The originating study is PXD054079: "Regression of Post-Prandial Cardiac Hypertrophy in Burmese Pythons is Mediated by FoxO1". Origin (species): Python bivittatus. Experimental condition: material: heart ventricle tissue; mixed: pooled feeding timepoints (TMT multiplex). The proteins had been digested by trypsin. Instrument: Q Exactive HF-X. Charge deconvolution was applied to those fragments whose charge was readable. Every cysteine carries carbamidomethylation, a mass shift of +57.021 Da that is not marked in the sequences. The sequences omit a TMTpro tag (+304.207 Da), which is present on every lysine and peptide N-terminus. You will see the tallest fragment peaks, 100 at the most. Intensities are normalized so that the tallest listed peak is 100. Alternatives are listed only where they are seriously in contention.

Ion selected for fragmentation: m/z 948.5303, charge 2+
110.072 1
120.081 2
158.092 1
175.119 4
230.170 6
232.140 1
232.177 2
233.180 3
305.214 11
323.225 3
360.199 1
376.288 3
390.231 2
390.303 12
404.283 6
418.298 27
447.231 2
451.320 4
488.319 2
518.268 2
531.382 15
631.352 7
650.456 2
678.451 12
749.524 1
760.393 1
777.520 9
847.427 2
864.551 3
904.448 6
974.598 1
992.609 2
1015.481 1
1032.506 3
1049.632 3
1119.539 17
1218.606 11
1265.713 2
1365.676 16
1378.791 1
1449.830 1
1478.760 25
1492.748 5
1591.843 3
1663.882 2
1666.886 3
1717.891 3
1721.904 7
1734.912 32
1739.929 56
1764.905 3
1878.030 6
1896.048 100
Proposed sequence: ILFVSQGSELASQGR (very strong, 99%)
Modified residues: only the fixed ones | Precursor error: +1.2 ppm | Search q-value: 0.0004 | Observed mass: 1895.046 Da
Peak labels:
120.081: immonium F
158.092: y1-NH3
175.119: y1
232.140: y2
305.214: intact tag
360.199: y3
390.303: a1
418.298: b1
447.231: y4
518.268: y5
531.382: b2
631.352: y6
650.456: a3
678.451: b3
749.524: a4
760.393: y7
777.520: b4
847.427: y8
864.551: b5
904.448: y9
974.598: b6-H2O
992.609: b6
1015.481: y10-NH3
1032.506: y10
1049.632: b7
1119.539: y11
1218.606: y12
1265.713: b9
1365.676: y13
1378.791: b10
1449.830: b11
1478.760: y14
1896.048: p